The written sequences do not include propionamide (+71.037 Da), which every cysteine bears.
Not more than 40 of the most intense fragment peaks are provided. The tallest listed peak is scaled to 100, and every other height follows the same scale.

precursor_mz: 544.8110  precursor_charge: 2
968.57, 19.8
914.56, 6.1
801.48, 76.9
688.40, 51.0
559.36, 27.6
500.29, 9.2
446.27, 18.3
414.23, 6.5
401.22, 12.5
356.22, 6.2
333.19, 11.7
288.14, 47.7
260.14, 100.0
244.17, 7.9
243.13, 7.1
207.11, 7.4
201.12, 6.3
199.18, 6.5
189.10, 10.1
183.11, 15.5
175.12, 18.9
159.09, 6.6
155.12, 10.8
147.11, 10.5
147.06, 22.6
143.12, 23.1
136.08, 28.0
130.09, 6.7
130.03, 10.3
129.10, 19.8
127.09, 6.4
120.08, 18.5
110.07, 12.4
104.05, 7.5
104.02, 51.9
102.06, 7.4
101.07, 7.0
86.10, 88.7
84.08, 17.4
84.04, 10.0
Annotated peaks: 84.04 [immonium E-H2O]; 86.10 [immonium L/I]; 102.06 [immonium E]; 147.06 [a1]; 175.12 [y1]; 243.13 [internal IE]; 260.14 [a2]; 288.14 [b2]; 333.19 [y3]; 356.22 [internal LIE]; 401.22 [b3]; 446.27 [y4]; 559.36 [y5]; 688.40 [y6]; 801.48 [y7]; 914.56 [y8]
Putative peptide: CLIEILASR, 0.99
Mods: only the fixed ones
Elemental formula: C47H85N13O14S
Calculated mass: 1087.6060 Da
Mass error: +1.4 ppm
Share of listed intensity explained: 61%
Cleavages seen: 7 of 8
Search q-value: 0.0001
Order not shown by the fragments: A7-S8

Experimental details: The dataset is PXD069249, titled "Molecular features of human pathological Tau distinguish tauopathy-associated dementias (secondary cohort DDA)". The sample comes from Homo sapiens. Sample details: material: brain tissue, Brodmann area 39; extract: sarkosyl-insoluble fraction; clinical group: progressive supranuclear palsy. Enzyme used for proteolysis: trypsin. MS/MS on Q Exactive HF, fragmentation by HCD.